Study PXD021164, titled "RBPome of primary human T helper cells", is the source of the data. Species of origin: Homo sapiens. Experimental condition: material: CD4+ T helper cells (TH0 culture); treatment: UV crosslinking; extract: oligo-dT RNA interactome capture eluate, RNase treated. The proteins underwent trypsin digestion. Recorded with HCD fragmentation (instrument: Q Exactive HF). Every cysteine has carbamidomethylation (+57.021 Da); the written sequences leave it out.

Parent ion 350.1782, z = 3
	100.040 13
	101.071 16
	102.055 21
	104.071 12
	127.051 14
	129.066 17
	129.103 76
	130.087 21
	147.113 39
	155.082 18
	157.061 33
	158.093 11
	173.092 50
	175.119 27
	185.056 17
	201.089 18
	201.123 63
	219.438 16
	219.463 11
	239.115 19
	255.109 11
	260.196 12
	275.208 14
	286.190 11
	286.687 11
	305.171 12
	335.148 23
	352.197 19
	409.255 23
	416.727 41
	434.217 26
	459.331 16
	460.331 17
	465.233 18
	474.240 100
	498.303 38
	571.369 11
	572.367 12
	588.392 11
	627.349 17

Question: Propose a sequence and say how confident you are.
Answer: TDRLEVCR
Probability: 99%
Other possibilities: nothing close

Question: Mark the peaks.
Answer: 175.119 [y1] | 335.148 [y2] | 434.217 [y3] | 416.727 [y6^2] | 474.240 [y7^2] | 158.093 [y1-17] | 465.233 [y7-18^2] | 498.303 [int(RLEV)] | 102.055 [immonium E]

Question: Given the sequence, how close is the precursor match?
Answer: Against the calculated m/z of 350.1783, the error is -0.3 ppm.

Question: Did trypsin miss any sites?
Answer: Yes, 1; the enzyme did not cut after R3.

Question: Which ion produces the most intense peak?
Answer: m/z 474.240 is y7^2: the last 7 residues (DRLEVCR), charge 2+.